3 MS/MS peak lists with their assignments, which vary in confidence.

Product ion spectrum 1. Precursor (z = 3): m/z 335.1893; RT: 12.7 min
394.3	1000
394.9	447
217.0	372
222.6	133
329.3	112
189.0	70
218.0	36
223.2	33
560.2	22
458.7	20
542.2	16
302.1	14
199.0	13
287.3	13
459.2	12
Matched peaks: 560.2 (y5), 394.3 (y7++), 222.6 (b4++), 189.0 (a2), 217.0 (b2 or y4++), 329.3 (parent-H2O+++)
Best candidate: DTVKQGISR 90%

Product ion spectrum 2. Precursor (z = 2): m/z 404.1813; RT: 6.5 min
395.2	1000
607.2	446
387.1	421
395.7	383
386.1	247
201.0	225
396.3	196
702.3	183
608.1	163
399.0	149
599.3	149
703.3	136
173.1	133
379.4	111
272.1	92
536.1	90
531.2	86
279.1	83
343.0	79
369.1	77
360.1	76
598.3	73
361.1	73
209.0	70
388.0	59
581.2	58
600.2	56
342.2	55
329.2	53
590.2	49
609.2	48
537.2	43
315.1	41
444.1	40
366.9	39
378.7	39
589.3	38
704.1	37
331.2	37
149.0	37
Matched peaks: 209.0 (y2), 536.1 (y5), 607.2 (y6), 201.0 (b2), 272.1 (b3), 369.1 (b4), 599.3 (b6), 702.3 (b7), 589.3 (y6-H2O), 581.2 (b6-H2O), 173.1 (a2), 395.2 (parent-H2O++), 537.2 (y5 M+1), 600.2 (b6 M+1), 608.1 (y6 M+1)
Best candidate: TVAPTECS 98%

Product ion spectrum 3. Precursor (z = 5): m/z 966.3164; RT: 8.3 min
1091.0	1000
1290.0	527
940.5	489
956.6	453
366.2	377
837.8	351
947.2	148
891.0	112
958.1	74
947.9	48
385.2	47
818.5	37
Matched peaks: 818.5 (y13++)
Best candidate: MYCLQWLLPVLLIPKPLNPALWFSHSMFMGFYLLSFLLER 60%; else anything else 40%

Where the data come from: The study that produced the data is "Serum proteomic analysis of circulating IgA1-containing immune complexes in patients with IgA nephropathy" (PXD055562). The sample is from Homo sapiens. For digestion, trypsin was used. MS used: LTQ Orbitrap Velos. Fragments were measured at unit resolution, so match them within 0.5 m/z.